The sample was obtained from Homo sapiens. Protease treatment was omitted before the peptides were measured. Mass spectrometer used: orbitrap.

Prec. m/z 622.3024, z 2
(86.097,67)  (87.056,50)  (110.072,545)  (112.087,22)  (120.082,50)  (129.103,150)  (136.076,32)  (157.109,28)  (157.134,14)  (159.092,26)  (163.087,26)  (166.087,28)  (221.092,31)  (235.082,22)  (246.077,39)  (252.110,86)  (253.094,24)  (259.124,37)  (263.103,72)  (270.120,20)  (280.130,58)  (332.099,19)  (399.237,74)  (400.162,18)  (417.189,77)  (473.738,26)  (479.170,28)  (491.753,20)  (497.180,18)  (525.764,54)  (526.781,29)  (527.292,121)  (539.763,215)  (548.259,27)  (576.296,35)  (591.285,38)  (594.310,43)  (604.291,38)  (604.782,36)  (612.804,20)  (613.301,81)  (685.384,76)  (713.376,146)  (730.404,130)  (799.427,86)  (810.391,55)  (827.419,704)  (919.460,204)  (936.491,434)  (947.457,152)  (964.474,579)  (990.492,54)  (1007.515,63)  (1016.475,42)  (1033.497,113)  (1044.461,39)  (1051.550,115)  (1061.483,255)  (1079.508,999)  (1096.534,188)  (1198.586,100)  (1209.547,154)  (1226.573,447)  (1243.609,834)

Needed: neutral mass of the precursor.
1242.590 Da, from (m/z − 1.00728) × 2.

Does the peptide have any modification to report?
No.

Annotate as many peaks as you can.
166.087 = y1, 280.130 = y2, 417.189 = y3, 399.237 = b3, 527.292 = b4, 713.376 = b5, 827.419 = b6, 964.474 = b7, 539.763 = b8(2+), 263.103 = y2-17, 400.162 = y3-17, 810.391 = b6-17, 947.457 = b7-17, 473.738 = b7-18(2+), 685.384 = a5, 799.427 = a6, 613.301 = prec-18(2+), 1243.609 = prec, 86.097 = L/I immonium, 87.056 = N immonium, 110.072 = H immonium, 112.087 = R-17 immonium, 120.082 = F immonium, 159.092 = W immonium

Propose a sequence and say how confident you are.
RIEQWNHNF - almost certain, 99%

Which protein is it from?
Suppressor of cytokine signaling 4 (SOCS4, Q8WXH5), residues 334 to 342; the same sequence is also encoded elsewhere (other genes: 1).